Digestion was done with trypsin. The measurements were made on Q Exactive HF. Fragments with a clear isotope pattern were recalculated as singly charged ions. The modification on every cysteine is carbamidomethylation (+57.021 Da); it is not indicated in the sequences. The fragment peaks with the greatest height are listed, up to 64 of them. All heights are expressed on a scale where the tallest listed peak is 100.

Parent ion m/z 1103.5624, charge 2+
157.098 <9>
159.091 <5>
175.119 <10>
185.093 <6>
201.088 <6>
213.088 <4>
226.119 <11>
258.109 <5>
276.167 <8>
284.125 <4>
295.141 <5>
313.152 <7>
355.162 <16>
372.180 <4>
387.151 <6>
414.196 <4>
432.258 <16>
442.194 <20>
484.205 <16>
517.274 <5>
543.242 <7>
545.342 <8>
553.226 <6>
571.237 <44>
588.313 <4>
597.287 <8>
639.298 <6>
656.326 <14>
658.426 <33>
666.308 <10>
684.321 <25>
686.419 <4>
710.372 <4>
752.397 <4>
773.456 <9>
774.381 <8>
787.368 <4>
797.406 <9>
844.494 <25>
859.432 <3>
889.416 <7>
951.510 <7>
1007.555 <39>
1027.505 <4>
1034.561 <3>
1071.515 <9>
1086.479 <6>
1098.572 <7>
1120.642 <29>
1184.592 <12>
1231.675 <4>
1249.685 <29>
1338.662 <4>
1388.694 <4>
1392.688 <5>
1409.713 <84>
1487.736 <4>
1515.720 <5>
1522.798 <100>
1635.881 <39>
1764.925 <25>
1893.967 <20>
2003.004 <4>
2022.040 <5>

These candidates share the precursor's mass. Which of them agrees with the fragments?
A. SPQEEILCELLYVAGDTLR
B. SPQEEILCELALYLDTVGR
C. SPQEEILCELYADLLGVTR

Candidate C: SPQEEILCELYADLLGVTR. How many b and y ions does each candidate match? 17 for A, 18 for B and 23 for C.

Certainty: 0.90
Ion assignments:
175.119 → y(1)
276.167 → y(2)
432.258 → y(4)
545.342 → y(5)
658.426 → y(6)
773.456 → y(7)
844.494 → y(8)
1007.555 → y(9)
1120.642 → y(10)
1249.685 → y(11)
1409.713 → y(12)
1522.798 → y(13)
1635.881 → y(14)
1764.925 → y(15)
1893.967 → y(16)
2022.040 → y(17)
185.093 → b(2)
313.152 → b(3)
442.194 → b(4)
571.237 → b(5)
684.321 → b(6)
797.406 → b(7)
1086.479 → b(9)
1231.675 → y(11)-H2O
1392.688 → y(12)-NH3
295.141 → b(3)-H2O
553.226 → b(5)-H2O
666.308 → b(6)-H2O
157.098 → a(2)
543.242 → a(5)
656.326 → a(6)
226.119 → internal PQ
258.109 → internal QE
355.162 → internal PQE
372.180 → internal EEI
387.151 → internal QEE
484.205 → internal PQEE
597.287 → internal PQEEI
710.372 → internal PQEEIL